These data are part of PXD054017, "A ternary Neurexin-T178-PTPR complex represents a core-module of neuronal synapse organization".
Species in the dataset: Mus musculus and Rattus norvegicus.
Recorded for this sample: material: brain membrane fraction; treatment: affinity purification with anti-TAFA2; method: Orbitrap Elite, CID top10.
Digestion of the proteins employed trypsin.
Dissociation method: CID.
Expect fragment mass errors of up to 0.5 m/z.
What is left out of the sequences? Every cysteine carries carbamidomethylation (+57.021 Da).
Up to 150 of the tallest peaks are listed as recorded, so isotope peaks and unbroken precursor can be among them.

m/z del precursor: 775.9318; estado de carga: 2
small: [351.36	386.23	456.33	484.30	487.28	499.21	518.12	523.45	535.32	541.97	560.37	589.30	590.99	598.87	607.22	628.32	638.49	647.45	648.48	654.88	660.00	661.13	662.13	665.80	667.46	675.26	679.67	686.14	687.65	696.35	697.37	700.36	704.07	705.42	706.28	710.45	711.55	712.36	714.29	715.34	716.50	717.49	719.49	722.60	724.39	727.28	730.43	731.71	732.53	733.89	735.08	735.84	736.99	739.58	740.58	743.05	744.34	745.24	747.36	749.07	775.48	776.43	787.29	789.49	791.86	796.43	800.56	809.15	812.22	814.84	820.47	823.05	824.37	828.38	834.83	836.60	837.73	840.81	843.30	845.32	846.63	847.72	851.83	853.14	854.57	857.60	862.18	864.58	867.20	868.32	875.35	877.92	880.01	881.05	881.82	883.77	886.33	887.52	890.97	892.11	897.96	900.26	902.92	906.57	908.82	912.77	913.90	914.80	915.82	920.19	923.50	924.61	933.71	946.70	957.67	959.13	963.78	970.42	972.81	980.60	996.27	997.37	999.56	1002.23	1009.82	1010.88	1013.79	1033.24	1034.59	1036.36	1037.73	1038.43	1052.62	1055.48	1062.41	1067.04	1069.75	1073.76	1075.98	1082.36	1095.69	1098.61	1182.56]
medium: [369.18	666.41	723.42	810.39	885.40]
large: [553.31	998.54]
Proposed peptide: (+27.99)-IPFLESLGLPSPPR
Match confidence: probable
Close rivals: -
Modifications: formylation on the N-terminus
Theoretical neutral mass: 1549.8504 Da
Measured neutral mass: 1549.849 Da
Order not fixed by the main ion series: I1-L4, P10-S11, P12-R14
Explained peaks: 553.31 is y_5 | 998.54 is b_9 | 885.40 is b_8 | 723.42 is y_7 | 810.39 is b_7-H2O | 666.41 is y_6 | 369.18 is y_3 | 828.38 is b_7 | 697.37 is b_6-H2O | 628.32 is b_5 | 923.50 is y_9 | 1182.56 is b_11 | 836.60 is y_8 | 499.21 is b_4 | 715.34 is b_6 | 535.32 is y_5-H2O | 1052.62 is y_10 | 924.61 is y_9 isotope | 886.33 is b_8 isotope | 667.46 is y_6 isotope | 999.56 is b_9 isotope | 837.73 is y_8 isotope | 716.50 is b_6 isotope | 724.39 is y_7 isotope